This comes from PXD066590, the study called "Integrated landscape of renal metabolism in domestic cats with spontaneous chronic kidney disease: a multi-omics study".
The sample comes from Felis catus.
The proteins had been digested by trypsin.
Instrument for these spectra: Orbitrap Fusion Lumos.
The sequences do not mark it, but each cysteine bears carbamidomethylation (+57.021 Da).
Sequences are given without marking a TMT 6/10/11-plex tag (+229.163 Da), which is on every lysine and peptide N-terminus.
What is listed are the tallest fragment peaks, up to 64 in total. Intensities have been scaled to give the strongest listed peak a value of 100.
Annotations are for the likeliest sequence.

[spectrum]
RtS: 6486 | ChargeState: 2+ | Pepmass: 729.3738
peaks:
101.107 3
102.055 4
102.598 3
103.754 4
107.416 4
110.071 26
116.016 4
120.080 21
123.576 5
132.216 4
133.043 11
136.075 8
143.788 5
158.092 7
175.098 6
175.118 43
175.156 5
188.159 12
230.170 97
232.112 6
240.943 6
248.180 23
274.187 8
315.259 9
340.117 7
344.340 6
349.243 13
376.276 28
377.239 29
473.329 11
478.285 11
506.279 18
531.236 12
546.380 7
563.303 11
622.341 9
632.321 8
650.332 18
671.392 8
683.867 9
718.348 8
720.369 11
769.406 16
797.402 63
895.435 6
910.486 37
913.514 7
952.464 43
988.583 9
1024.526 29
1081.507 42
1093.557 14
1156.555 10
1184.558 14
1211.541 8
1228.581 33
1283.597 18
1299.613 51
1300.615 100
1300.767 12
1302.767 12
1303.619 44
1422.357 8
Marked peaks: {"imm. E": 102.055, "imm. F": 120.080, "imm. C(cam)": 133.043, "y1-NH3": 158.092, "y1": 175.118, "whole tag": 230.170, "y2": 274.187, "a1": 349.243, "b1": 377.239, "a2": 478.285, "b2": 506.279, "y4-NH3": 531.236, "b3": 563.303, "a4": 622.341, "b4-H2O": 632.321, "b4": 650.332, "precursor-H2O++": 720.369, "a5": 769.406, "b5": 797.402, "y7": 895.435, "b6": 910.486, "y8": 952.464, "b7": 1024.526, "y9": 1081.507, "a8": 1156.555, "b8": 1184.558}
Interpretation: FEGSFLNCVR, 0.99
Modifications: only the fixed ones
Molecular formula: C62[13C]4H101N16[15N]O18S
Theoretical neutral mass: 1456.7336 Da
Matched intensity: 53%
Backbone bonds with an ion: 9 of 9
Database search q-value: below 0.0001
Protein match: Queuosine 5'-phosphate N-glycosylase/hydrolase (C9orf64, A0ABI7WK26)